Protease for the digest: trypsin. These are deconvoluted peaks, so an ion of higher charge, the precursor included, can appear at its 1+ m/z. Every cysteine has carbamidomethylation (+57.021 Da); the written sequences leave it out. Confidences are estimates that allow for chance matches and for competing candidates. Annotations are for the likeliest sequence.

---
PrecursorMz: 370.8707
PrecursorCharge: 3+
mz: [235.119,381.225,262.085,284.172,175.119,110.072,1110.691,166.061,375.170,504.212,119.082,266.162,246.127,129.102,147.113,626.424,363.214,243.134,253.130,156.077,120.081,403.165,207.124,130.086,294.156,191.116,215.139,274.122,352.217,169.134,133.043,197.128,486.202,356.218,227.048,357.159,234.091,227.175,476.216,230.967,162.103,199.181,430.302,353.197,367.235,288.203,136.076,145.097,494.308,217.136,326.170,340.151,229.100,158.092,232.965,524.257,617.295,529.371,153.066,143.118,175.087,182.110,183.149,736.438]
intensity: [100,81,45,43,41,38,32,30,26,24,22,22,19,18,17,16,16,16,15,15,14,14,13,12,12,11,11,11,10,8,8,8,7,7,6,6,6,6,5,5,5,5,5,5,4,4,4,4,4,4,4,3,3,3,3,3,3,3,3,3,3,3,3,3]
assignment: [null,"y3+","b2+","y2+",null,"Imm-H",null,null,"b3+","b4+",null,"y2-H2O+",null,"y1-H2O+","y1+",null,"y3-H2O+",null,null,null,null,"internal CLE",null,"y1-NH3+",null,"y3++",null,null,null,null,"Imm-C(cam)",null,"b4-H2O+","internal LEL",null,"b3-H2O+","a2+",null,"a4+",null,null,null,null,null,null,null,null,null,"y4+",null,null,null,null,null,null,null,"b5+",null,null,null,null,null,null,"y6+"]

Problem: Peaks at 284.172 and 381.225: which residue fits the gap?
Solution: A residue mass of 97.053, that of proline (P), matches the observed gap of 97.053.

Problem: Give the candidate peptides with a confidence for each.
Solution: TCLELIPHK
ID confidence: 99%

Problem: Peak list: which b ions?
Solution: b2, b3, b4 and b5.

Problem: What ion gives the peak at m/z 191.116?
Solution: m/z 191.116 is identified as y3++, representing the last 3 residues (PHK), charge 2+.